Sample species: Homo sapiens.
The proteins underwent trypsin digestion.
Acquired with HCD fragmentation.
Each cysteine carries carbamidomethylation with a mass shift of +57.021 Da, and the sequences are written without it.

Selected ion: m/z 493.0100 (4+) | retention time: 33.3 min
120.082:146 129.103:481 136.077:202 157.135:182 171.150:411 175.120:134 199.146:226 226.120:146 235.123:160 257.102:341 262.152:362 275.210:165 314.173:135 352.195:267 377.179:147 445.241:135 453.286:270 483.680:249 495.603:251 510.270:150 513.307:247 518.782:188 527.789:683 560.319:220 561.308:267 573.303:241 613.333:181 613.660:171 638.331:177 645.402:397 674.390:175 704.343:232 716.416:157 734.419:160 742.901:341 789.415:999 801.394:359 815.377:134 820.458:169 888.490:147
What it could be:
- NQNKPFSVPHTKSLESR, fairly confident
Elemental formula: C85H137N27O27; Calculated mass: 1968.0177 Da; Matched intensity: 27%; Backbone bonds with an ion: 5 of 16; Protein: Transcriptional adapter 3 (TADA3, O75528); Location: 301-317; Order not shown by the fragments: N1-K4, P5-V8, P9-H10, T11-E15
Ion assignments:
y9²⁺ 527.789
y2 262.152
y13²⁺ 742.901
y9³⁺ 352.195
y13³⁺ 495.603
y5-H2O 573.303
y9-H2O²⁺ 518.782
y7 820.458
imm(F) 120.082
y1 175.120